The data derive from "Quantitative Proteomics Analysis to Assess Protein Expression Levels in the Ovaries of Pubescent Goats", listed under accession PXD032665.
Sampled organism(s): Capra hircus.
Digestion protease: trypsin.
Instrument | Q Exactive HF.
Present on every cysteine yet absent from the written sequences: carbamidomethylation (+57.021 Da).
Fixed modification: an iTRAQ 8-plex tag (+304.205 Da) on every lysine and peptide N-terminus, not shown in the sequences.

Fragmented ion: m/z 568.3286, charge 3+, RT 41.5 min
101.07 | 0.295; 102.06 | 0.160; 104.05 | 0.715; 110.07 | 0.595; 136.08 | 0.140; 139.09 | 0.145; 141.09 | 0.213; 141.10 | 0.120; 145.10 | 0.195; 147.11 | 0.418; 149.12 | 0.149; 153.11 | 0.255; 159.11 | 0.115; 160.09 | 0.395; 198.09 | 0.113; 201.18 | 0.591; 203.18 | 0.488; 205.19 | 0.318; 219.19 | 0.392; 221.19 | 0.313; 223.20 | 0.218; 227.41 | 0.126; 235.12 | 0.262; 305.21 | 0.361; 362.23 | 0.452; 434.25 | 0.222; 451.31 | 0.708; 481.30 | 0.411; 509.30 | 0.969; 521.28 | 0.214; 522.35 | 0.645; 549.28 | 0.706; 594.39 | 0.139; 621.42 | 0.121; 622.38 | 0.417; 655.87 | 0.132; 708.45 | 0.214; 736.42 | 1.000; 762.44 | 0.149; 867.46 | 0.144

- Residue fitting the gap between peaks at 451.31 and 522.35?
  The gap equals 71.04 and corresponds to alanine (A), which has a residue mass of 71.04.

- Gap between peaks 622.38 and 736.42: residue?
  They sit 114.04 apart, and that matches asparagine (N) (residue mass 114.04).

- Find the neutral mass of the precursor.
  Neutral mass = 3 × (m/z − 1.00728) = 1701.964 Da.

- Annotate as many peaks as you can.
  451.31 y1 +K, 522.35 y2 +A, 621.42 y3 +V, 708.45 y4 +S, 362.23 b1 +G, 509.30 b2 +F, 622.38 b3 +I, 736.42 b4 +N, 867.46 b5 +M, 481.30 a2, 594.39 a3, 101.07 imm(Q), 104.05 imm(M), 305.21 tag ion

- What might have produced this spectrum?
  GFINMQSVAK, probability 99%

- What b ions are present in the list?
  b1, b2, b3, b4 and b5.

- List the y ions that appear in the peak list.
  y1, y2, y3 and y4.

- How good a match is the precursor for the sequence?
  Expected m/z 568.3305; deviation -3.4 ppm.

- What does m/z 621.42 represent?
  m/z 621.42 corresponds to y3, i.e. the last 3 residues (VAK), charge 1+.